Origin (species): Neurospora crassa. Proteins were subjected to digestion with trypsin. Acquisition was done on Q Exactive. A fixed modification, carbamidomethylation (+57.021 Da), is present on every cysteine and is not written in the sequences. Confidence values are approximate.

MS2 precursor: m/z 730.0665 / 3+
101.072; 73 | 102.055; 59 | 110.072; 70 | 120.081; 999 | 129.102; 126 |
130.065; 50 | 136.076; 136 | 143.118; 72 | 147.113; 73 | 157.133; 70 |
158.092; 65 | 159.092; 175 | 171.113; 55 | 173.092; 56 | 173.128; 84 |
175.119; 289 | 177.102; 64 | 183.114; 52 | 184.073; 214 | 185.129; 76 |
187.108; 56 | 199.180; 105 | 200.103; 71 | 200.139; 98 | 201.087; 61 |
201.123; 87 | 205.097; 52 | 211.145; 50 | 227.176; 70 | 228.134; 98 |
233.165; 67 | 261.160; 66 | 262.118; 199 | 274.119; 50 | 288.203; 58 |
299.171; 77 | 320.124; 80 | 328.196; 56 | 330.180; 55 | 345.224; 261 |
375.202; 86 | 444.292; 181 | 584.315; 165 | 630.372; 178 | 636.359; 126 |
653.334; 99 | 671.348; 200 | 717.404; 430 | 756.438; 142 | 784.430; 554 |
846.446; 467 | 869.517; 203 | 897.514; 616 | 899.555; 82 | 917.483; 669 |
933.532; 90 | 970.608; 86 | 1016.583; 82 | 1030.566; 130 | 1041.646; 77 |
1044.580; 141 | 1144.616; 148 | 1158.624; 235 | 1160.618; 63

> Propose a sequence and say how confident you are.
RLAQDSLLFNLAESWVGLR
Conf.: secure

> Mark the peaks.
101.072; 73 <Imm-Q> | 102.055; 59 <Imm-E> | 110.072; 70 <?> | 120.081; 999 <Imm-F> | 129.102; 126 <?> |
130.065; 50 <?> | 136.076; 136 <?> | 143.118; 72 <internal GL-CO> | 147.113; 73 <?> | 157.133; 70 <internal LA-CO> |
158.092; 65 <y1-NH3> | 159.092; 175 <Imm-W> | 171.113; 55 <internal GL> | 173.092; 56 <internal AE-CO> | 173.128; 84 <internal SL-CO> |
175.119; 289 <y1> | 177.102; 64 <?> | 183.114; 52 <internal SL-H2O> | 184.073; 214 <?> | 185.129; 76 <internal LA> |
187.108; 56 <?> | 199.180; 105 <internal LL-CO> | 200.103; 71 <internal AQ> | 200.139; 98 <internal NL-CO> | 201.087; 61 <internal AE> |
201.123; 87 <internal SL> | 205.097; 52 <?> | 211.145; 50 <?> | 227.176; 70 <internal LL> | 228.134; 98 <internal NL> |
233.165; 67 <internal LF-CO> | 261.160; 66 <internal LF> | 262.118; 199 <internal FN> | 274.119; 50 <internal SW> | 288.203; 58 <y2> |
299.171; 77 <internal NLA> | 320.124; 80 <?> | 328.196; 56 <y3-NH3> | 330.180; 55 <?> | 345.224; 261 <y3> |
375.202; 86 <internal LFN> | 444.292; 181 <y4> | 584.315; 165 <b5> | 630.372; 178 <y5> | 636.359; 126 <b11++> |
653.334; 99 <b6-H2O> | 671.348; 200 <b6> | 717.404; 430 <y6> | 756.438; 142 <a7> | 784.430; 554 <b7> |
846.446; 467 <y7> | 869.517; 203 <a8> | 897.514; 616 <b8> | 899.555; 82 <?> | 917.483; 669 <y8> |
933.532; 90 <?> | 970.608; 86 <?> | 1016.583; 82 <a9> | 1030.566; 130 <y9> | 1041.646; 77 <?> |
1044.580; 141 <b9> | 1144.616; 148 <y10> | 1158.624; 235 <b10> | 1160.618; 63 <?>

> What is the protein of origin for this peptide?
Coatomer subunit epsilon (NCU01002, Q1K8E3), residues 162 to 180.